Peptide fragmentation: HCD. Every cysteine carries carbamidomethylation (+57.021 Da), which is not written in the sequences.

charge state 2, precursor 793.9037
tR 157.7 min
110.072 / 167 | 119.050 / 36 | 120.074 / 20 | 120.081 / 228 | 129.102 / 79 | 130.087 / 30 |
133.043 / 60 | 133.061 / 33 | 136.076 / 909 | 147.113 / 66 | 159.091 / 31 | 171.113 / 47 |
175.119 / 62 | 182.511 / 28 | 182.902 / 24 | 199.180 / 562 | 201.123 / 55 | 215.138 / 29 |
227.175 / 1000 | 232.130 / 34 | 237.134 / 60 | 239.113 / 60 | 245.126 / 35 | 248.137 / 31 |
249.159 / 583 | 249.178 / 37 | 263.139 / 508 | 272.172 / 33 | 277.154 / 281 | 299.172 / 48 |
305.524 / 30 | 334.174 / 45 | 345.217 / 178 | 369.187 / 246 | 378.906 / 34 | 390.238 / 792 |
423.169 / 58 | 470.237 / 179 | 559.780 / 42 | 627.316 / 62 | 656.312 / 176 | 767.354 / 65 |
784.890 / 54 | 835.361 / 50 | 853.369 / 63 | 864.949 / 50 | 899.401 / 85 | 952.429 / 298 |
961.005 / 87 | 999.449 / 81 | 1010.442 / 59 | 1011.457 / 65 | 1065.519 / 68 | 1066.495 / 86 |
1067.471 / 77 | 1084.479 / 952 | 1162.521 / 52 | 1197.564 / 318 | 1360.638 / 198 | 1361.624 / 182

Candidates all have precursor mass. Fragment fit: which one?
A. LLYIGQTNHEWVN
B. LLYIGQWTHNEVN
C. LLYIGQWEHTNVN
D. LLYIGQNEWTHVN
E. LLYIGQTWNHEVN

Choice D (LLYIGQNEWTHVN).

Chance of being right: 0.99
Marked peaks: 110.072 Imm-H; 133.061 y1+; 136.076 Imm-Y; 159.091 Imm-W; 171.113 IG internal; 199.180 a2+; 227.175 b2+; 232.130 y2+; 237.134 HV internal; 239.113 TH internal; 249.159 LY-CO internal; 277.154 LY internal; 299.172 IGQ internal; 334.174 YIG internal; 369.187 y3+; 390.238 b3+; 470.237 y4+; 656.312 y5+; 767.354 y6-H2O+; 784.890 precursor-H2O++; 899.401 y7+; 1010.442 y8-NH3+; 1084.479 y9+; 1197.564 y10+; 1360.638 y11+